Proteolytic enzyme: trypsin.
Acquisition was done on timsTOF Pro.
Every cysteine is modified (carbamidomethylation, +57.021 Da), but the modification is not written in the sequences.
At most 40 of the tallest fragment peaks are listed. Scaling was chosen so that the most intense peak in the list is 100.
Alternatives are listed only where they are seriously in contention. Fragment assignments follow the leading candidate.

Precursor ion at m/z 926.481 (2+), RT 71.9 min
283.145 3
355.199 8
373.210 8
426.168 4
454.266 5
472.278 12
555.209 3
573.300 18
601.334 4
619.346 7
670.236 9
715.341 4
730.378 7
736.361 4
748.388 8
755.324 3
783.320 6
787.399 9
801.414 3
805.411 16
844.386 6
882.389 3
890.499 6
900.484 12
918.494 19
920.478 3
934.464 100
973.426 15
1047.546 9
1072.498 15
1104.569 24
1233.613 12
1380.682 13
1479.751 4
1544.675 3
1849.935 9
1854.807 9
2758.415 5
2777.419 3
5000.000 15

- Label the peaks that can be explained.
  y5 (573.300), y6 +Y (736.361), y8 +PT (934.464), y9 +I (1047.546), y10 +G (1104.569), y11 +E (1233.613), y12 +F (1380.682), y13 +V (1479.751), b4 (373.210), b5 +V (472.278), b6 +F (619.346), b7 +E (748.388), b8 +G (805.411), b9 +I (918.494), b4-18 (355.199), b5-18 (454.266), b6-18 (601.334), b7-18 (730.378), b8-18 (787.399), b9-18 (900.484), a9 (890.499)

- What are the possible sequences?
  ATTVVFEGIPTYPDVSR - secure, 99%